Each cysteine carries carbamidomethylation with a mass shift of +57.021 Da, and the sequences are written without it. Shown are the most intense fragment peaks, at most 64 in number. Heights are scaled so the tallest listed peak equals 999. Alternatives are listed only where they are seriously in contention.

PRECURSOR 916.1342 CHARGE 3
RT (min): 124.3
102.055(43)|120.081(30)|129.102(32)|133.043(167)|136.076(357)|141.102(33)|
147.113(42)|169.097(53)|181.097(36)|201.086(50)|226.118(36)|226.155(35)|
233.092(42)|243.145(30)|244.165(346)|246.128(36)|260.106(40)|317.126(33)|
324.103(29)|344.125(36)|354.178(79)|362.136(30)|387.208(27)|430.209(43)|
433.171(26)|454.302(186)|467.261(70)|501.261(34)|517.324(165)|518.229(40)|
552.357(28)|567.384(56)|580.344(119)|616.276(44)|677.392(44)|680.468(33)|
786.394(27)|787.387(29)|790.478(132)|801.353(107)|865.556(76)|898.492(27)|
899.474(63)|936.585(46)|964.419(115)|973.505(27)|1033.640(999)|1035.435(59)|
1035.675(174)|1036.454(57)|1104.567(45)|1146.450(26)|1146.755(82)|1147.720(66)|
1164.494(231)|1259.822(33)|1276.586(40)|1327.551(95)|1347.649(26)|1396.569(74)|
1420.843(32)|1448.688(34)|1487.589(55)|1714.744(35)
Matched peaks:
| m/z | ion |
|---|---|
| 102.055 | immonium E |
| 129.102 | y1-H2O |
| 133.043 | immonium C(cam) |
| 136.076 | immonium Y |
| 141.102 | int(PA-CO) |
| 147.113 | y1 |
| 169.097 | int(PA) |
| 201.086 | int(AE) |
| 226.118 | int(PAG) |
| 226.155 | y2-H2O |
| 244.165 | y2 |
| 260.106 | b2 |
| 317.126 | b3 |
| 324.103 | int(YC) |
| 354.178 | int(PAGQ) |
| 387.208 | int(CLL) |
| 430.209 | b4 |
| 454.302 | y4 |
| 467.261 | int(PAGQI) |
| 517.324 | y10(2+) |
| 567.384 | y5 |
| 580.344 | int(PAGQIL) |
| 616.276 | b6 |
| 680.468 | y6 |
| 801.353 | b9 |
| 865.556 | y8 |
| 936.585 | y9 |
| 964.419 | b10 |
| 1033.640 | y10 |
| 1164.494 | b12 |
| 1327.551 | b13 |
| 1487.589 | b14 |
Leading candidate: VCGLAN[Deamidated]GGAYAEYCLLPAGQILPIPK
Estimated probability: 0.98
Formula: C124H196N30O36S2 | Calculated mass: 2745.3870 Da | Precursor error: -2.3 ppm | Explained intensity: 72% | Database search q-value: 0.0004 | Measured neutral mass: 2745.381 Da

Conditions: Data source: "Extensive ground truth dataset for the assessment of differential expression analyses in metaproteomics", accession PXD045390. Digestion protease: trypsin. Acquisition details: instrument Orbitrap Exploris 480, fragmentation HCD.